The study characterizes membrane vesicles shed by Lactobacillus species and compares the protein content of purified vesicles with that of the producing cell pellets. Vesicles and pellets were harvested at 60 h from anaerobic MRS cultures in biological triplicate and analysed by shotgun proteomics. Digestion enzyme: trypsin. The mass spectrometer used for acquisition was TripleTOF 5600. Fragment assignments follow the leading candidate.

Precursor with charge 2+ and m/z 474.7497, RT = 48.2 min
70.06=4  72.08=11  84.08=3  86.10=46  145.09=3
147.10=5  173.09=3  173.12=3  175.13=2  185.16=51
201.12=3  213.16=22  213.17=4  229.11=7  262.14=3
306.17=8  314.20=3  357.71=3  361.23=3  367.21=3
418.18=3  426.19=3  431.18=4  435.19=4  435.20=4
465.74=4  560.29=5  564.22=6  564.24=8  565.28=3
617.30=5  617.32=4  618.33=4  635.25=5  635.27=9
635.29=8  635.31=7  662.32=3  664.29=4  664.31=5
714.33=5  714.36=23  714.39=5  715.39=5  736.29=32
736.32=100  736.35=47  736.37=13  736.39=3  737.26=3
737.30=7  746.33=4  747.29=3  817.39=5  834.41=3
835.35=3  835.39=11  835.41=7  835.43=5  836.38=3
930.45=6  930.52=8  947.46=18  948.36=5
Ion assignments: 72.08 (Imm-V), 86.10 (Imm-L/I), 175.13 (y1), 185.16 (a2), 201.12 (internal VT), 213.16 (b2), 306.17 (y2), 314.20 (b3), 418.18 (y3-NH3), 431.18 (internal TAEE), 435.20 (y3), 465.74 (precursor-H2O++), 564.24 (y4), 635.29 (y5), 736.32 (y6), 817.39 (y7-H2O), 835.41 (y7)
First choice: IVTAEEMR (confident, 99%)
Molecular formula: C39H69N11O14S
Monoisotopic mass: 947.4746 Da
Error: +10.8 ppm
Share of listed intensity explained: 48%
Bond coverage: 7 of 7
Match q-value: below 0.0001
Protein match: NAD(P)H-hydrate epimerase (nnrE, A5VML0)
Organism: Limosilactobacillus reuteri
Residues the ladder does not order: none